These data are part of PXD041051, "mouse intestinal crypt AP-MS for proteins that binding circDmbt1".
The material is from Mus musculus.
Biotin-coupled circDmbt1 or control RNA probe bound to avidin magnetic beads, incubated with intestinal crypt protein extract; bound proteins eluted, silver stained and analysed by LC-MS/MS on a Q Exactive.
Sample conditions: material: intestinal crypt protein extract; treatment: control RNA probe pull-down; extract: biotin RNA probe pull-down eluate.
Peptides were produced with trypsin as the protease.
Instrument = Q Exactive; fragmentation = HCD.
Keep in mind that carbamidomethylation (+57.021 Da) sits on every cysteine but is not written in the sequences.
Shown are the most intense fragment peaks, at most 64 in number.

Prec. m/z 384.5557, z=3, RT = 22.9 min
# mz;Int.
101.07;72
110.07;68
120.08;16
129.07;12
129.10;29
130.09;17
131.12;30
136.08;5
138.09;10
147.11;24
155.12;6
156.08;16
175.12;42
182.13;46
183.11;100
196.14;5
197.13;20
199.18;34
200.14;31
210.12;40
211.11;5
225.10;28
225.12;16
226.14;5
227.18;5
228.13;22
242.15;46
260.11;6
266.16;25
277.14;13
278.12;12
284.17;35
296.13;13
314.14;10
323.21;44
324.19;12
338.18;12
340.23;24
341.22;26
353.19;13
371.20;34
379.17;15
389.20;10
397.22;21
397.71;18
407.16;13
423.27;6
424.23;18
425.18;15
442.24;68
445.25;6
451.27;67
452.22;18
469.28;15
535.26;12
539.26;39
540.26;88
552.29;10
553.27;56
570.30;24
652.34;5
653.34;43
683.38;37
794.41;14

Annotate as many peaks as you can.
147.11 = y1+ +K, 284.17 = y2+ +H, 371.20 = y3+ +S, 442.24 = y4+ +A, 570.30 = y5+ +Q, 683.38 = y6+ +L, 228.13 = b2+ +QV, 341.22 = b3+ +L, 469.28 = b4+ +Q, 129.10 = y1-H2O+, 130.09 = y1-NH3+, 266.16 = y2-H2O+, 424.23 = y4-H2O+, 552.29 = y5-H2O+, 553.27 = y5-NH3+, 277.14 = y5-NH3++, 794.41 = y7-NH3+, 397.22 = y7-H2O++, 397.71 = y7-NH3++, 210.12 = b2-H2O+, 211.11 = b2-NH3+, 323.21 = b3-H2O+, 324.19 = b3-NH3+, 451.27 = b4-H2O+, 101.07 = a1+, 200.14 = a2+, 225.10 = int(SH), 242.15 = int(LQ), 278.12 = int(ASH-H2O), 296.13 = int(ASH), 110.07 = immonium H

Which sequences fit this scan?
QVLQLQASHK
Reliability: 0.99

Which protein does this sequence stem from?
Ribosome-binding protein 1 (Rrbp1, Q99PL5), residues 1068 to 1077; number of other genes with the same peptide: 1.

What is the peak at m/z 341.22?
m/z 341.22 is b3+: the first 3 residues (QVL), charge 1+.

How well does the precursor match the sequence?
The calculated m/z equals 384.5559; accordingly, the error equals -0.5 ppm.